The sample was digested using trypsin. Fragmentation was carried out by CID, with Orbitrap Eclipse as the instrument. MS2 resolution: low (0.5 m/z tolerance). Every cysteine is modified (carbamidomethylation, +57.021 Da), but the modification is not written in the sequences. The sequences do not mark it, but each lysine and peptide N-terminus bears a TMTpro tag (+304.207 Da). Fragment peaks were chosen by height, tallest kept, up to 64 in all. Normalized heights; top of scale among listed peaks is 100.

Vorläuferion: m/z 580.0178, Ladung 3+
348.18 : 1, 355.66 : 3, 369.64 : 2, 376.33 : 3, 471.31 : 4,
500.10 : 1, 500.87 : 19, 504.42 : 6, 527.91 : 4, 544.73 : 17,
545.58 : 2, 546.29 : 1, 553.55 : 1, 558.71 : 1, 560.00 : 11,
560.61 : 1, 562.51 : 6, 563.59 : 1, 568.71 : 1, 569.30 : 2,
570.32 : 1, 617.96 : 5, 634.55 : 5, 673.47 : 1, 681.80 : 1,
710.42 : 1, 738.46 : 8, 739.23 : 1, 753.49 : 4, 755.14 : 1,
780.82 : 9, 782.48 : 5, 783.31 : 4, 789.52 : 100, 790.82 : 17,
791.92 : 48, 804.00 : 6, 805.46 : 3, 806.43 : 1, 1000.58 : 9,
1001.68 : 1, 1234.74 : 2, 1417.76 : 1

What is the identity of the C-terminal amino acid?
Arginine, written R.

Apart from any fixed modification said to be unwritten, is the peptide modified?
No.

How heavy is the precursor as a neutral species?
1737.032 Da, from (m/z − 1.00728) × 3.

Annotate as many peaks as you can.
471.31: y4, 1000.58: y6, 500.87: y6++, 569.30: y7++, 1234.74: y8, 617.96: y8++, 376.33: b1, 504.42: b2, 738.46: b4, 634.55: b6++, 782.48: b9++, 1001.68: y6 iso1

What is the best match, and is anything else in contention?
AQPHPKPQAR
Estimated confidence: confident

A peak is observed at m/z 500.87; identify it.
The annotation at m/z 500.87 is y6++, which stands for the last 6 residues (PKPQAR), charge 2+.

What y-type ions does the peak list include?
y4, y6, y7 and y8.